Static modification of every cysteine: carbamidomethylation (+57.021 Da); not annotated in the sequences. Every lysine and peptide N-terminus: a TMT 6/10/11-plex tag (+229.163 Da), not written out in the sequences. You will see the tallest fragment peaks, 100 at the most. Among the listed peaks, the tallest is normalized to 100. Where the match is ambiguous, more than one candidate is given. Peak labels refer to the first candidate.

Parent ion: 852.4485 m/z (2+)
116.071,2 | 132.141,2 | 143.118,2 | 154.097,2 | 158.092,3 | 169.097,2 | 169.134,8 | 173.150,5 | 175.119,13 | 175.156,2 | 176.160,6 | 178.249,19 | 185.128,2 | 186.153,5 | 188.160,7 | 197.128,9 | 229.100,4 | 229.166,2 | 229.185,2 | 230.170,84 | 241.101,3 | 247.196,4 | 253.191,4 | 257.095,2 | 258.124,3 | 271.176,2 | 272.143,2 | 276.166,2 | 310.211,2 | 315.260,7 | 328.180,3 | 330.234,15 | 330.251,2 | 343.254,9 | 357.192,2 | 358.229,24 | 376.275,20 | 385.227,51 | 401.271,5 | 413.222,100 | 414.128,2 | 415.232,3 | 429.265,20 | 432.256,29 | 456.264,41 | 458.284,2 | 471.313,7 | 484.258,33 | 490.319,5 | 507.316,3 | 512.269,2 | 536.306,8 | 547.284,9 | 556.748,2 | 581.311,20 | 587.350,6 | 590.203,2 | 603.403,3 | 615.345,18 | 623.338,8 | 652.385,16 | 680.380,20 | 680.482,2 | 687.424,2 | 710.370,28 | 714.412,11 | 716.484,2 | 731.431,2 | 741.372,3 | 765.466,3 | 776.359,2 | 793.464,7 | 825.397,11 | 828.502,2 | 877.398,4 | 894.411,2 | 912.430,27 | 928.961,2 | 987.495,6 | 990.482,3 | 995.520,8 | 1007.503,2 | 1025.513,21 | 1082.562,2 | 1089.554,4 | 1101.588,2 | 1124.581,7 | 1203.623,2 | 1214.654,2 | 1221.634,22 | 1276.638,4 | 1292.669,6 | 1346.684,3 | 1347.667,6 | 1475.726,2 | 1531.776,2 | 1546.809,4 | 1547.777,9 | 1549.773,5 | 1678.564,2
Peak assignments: 175.119 y1, 432.256 y4, 547.284 y5, 776.359 y8, 877.398 y9, 990.482 y10, 1089.554 y11, 358.229 b1, 429.265 b2, 615.345 b3, 714.412 b4, 158.092 y1-NH3, 271.176 y2-NH3, 415.232 y4-NH3, 330.234 a1, 401.271 a2, 587.350 a3, 230.170 tag ion
Top hit: QAWVITGGDDSGIR - 0.99
Theoretical neutral mass: 1702.8841 Da | Mass error: -1.0 ppm | Matched intensity: 27% | Bonds covered: 9 of 13 | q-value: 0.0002 | From protein: tRNA (34-2'-O)-methyltransferase regulator WDR6 (WDR6, Q9NNW5) | Position in protein: 310-323 | Organism: Homo sapiens

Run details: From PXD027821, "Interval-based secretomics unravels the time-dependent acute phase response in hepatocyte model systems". The specimen is from Homo sapiens. The sample: material: secretome (cell culture supernatant). Enzymatic digestion was performed using trypsin. Instrument used: Q Exactive.